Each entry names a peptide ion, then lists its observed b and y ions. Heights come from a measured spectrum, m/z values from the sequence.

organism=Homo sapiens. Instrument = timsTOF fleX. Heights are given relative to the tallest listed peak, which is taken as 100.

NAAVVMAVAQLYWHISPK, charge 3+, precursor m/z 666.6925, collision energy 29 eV
1. 581.341: 100% y5
2. 756.407: 94% b8
3. 930.483: 77% y7
4. 906.995: 76% y16++
5. 444.282: 73% y4
6. 356.193: 37% b4
7. 1242.663: 29% y10
8. 1341.731: 13% y11

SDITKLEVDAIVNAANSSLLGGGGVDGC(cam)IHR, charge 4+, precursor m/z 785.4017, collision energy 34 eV
1. 536.780: 100% b10++
2. 927.947: 95% y19++
3. 835.407: 72% y17++
4. 742.867: 64% y15++
5. 699.351: 62% y14++
6. 699.877: 58% b13++
7. 593.322: 56% b11++
8. 642.856: 50% b12++
9. 799.889: 48% y16++
10. 542.751: 47% y11++
11. 770.914: 46% b15++
12. 757.341: 45% y6
13. 735.396: 44% b14++
14. 425.262: 40% y3
15. 977.482: 38% y20++
16. 1034.024: 38% y21++
17. 417.198: 36% b4
18. 871.452: 34% b17++
19. 655.835: 32% y13++
20. 658.377: 32% b6
21. 970.452: 32% y9
22. 1001.515: 32% b9
23. 886.488: 31% b8
24. 1185.636: 29% b11
25. 1357.669: 26% b28++
26. 642.314: 24% y5
27. 870.926: 24% y18++
28. 312.178: 21% y2
29. 1284.705: 20% b12
30. 913.431: 18% y8
31. 1027.474: 16% y10
32. 1310.663: 15% y13
33. 787.420: 14% b7
34. 1084.495: 12% y11
35. 1072.552: 6% b10

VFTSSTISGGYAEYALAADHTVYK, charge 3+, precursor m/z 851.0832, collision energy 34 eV
1. 348.192: 100% b3
2. 908.431: 91% y17++
3. 964.973: 90% y18++
4. 1059.013: 84% y20++
5. 310.176: 75% y2
6. 864.915: 74% y16++
7. 836.404: 70% y15++
8. 623.304: 66% b6
9. 1102.529: 57% y21++
10. 1153.053: 56% y22++
11. 1226.587: 56% y23++
12. 762.378: 50% y6
13. 823.420: 49% b8
14. 417.211: 48% y7++
15. 522.256: 47% b5
16. 736.388: 45% b7
17. 1015.497: 44% y19++
18. 1017.536: 44% y9
19. 247.144: 39% b2
20. 409.245: 36% y3
21. 833.415: 34% y7
22. 1088.573: 32% y10
23. 1251.637: 29% y11
24. 435.224: 25% b4
25. 904.452: 20% y8
26. 647.351: 12% y5
27. 880.441: 10% b9

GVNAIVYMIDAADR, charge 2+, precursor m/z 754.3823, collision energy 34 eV
1. 954.435: 100% y8
2. 791.372: 86% y7
3. 1053.503: 77% y9
4. 432.220: 54% y4
5. 660.331: 46% y6
6. 961.518: 36% b9
7. 554.330: 29% b6
8. 848.433: 27% b8
9. 1166.587: 27% y10
10. 547.247: 26% y5
11. 361.183: 25% y3
12. 342.177: 24% b4
13. 455.261: 21% b5
14. 717.393: 21% b7
15. 271.140: 20% b3
16. 1351.667: 20% y12
17. 1237.625: 12% y11

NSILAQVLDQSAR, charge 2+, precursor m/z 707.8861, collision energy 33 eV
1. 499.287: 100% b5
2. 987.522: 79% y9
3. 576.274: 77% y5
4. 627.346: 73% b6
5. 428.250: 57% b4
6. 788.426: 57% y7
7. 689.358: 53% y6
8. 1100.606: 51% y10
9. 954.525: 39% b9
10. 916.485: 37% y8
11. 315.166: 36% b3
12. 839.499: 34% b8
13. 461.247: 25% y4
14. 726.414: 18% b7
15. 1082.584: 8% b10

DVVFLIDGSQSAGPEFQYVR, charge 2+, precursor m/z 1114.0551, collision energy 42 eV
1. 995.495: 100% y8
2. 938.473: 79% y7
3. 802.435: 69% b7
4. 687.408: 69% b6
5. 574.324: 65% b5
6. 314.171: 45% b3
7. 565.309: 41% y4
8. 946.488: 41% b9
9. 274.187: 30% y2
10. 437.251: 30% y3
11. 1153.564: 28% y10
12. 1289.637: 28% b13
13. 1232.616: 26% b12
14. 859.456: 24% b8
15. 461.239: 22% b4
16. 841.420: 19% y6
17. 1281.622: 18% y11
18. 712.378: 15% y5
19. 1368.654: 15% y12
20. 1161.579: 14% b11
21. 1074.547: 13% b10
22. 1066.532: 12% y9
23. 1662.801: 9% b16
24. 1653.787: 9% y15
25. 1515.733: 9% b15
26. 1425.676: 8% y13
27. 1540.703: 6% y14

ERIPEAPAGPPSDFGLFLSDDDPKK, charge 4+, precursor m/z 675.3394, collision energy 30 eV
1. 696.367: 100% b6
2. 532.767: 48% y9++
3. 889.436: 48% y16++
4. 348.687: 47% b6++
5. 804.373: 45% y7
6. 372.261: 38% y3
7. 461.243: 37% b9++
8. 953.465: 33% y18++
9. 840.909: 31% y15++
10. 397.214: 30% b7++
11. 761.370: 28% b15++
12. 487.287: 28% y4
13. 921.479: 28% b9
14. 717.341: 26% y6
15. 917.457: 26% y8
16. 792.383: 24% y14++
17. 1037.510: 23% y20++
18. 625.330: 22% b5
19. 399.235: 21% b3
20. 1177.610: 20% y10
21. 1164.045: 18% b22++
22. 496.288: 13% b4
23. 589.309: 11% y10++
24. 864.457: 11% b8
25. 1064.526: 11% y9
26. 602.314: 10% y5
27. 917.947: 9% y17++
28. 1001.991: 9% y19++

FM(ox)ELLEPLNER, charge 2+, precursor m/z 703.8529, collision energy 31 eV
1. 870.468: 100% y7
2. 424.154: 91% b3
3. 757.384: 83% y6
4. 628.341: 67% y5
5. 650.322: 60% b5
6. 1112.595: 57% y9
7. 989.501: 50% b8
8. 537.238: 47% b4
9. 983.552: 47% y8
10. 295.111: 42% b2
11. 779.364: 38% b6
12. 1259.630: 19% y10

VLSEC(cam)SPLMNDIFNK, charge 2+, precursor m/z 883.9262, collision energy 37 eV
1. 408.224: 100% y3
2. 521.308: 96% y4
3. 750.378: 74% y6
4. 589.265: 70% b5
5. 636.335: 67% y5
6. 213.160: 66% b2
7. 676.297: 66% b6
8. 1178.587: 63% y10
9. 1338.618: 49% y11
10. 429.234: 44% b4
11. 300.192: 43% b3
12. 1359.628: 43% b12
13. 1091.555: 34% y9
14. 1506.697: 33% b13
15. 886.434: 24% b8
16. 1554.693: 24% y13
17. 1017.474: 23% b9
18. 1246.544: 17% b11
19. 881.419: 14% y7
20. 773.350: 10% b7
21. 994.503: 10% y8

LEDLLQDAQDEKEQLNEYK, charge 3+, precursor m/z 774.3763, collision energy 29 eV
1. 869.400: 100% y14++
2. 1039.997: 96% y17++
3. 648.309: 77% y10++
4. 471.245: 65% b4
5. 982.484: 65% y16++
6. 243.134: 64% b2
7. 666.346: 64% y5
8. 358.161: 63% b3
9. 590.796: 62% y9++
10. 584.329: 60% b5
11. 941.955: 60% b16++
12. 805.371: 56% y13++
13. 712.388: 52% b6
14. 712.339: 50% y11++
15. 884.934: 42% b15++
16. 747.857: 40% y12++
17. 794.404: 38% y6
18. 1026.510: 38% b9
19. 1006.476: 37% b17++
20. 925.942: 31% y15++
21. 1141.537: 20% b10
22. 1104.519: 19% y18++
23. 923.447: 7% y7

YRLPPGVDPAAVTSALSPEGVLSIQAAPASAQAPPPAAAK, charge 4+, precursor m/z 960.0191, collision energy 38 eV
1. 624.341: 100% y14++
2. 651.382: 97% y7
3. 804.941: 83% b16++
4. 588.822: 81% y13++
5. 723.889: 70% y16++
6. 722.420: 63% y8
7. 850.478: 57% y9
8. 1139.608: 56% b23++
9. 961.505: 55% b19++
10. 748.399: 53% b15++
11. 1071.581: 52% y23++
12. 921.515: 47% y10
13. 1494.295: 47% b31++
14. 990.015: 46% b20++
15. 1096.092: 42% b22++
16. 848.457: 39% b17++
17. 1039.549: 36% b21++
18. 1176.637: 36% y13
19. 783.451: 30% b7
20. 289.187: 30% y3
21. 684.383: 30% b6
22. 1066.568: 27% b10
23. 1236.674: 24% b12

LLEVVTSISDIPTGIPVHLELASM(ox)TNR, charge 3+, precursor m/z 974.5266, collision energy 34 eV
1. 1170.662: 100% b11
2. 876.459: 81% y16++
3. 1090.573: 79% y20++
4. 692.356: 76% y12++
5. 655.403: 57% b6
6. 1184.612: 55% y22++
7. 1134.089: 54% y21++
8. 537.245: 52% y4
9. 455.286: 50% b4
10. 990.515: 45% y18++
11. 624.277: 41% y5
12. 855.519: 41% b8
13. 554.355: 36% b5
14. 742.435: 34% b7
15. 1538.868: 21% b15
16. 942.551: 10% b9
17. 1034.031: 9% y19++

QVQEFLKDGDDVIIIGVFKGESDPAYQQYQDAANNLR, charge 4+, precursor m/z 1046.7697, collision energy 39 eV
1. 744.372: 100% b13++
2. 857.457: 71% b15++
3. 1009.036: 71% b18++
4. 638.296: 67% b11++
5. 800.914: 65% b14++
6. 687.830: 61% b12++
7. 773.390: 55% y7
8. 901.449: 50% y8
9. 1207.572: 48% y21++
10. 587.326: 47% y5
11. 745.388: 45% b6
12. 1275.585: 45% b11
13. 1351.190: 45% b25++
14. 1192.571: 44% y10
15. 1267.145: 44% b23++
16. 1320.629: 42% y11
17. 826.395: 41% y14++
18. 660.818: 40% y11++
19. 1073.083: 40% b19++
20. 658.363: 34% y6
21. 1064.512: 31% y9
22. 516.289: 22% y4
23. 1487.738: 21% b13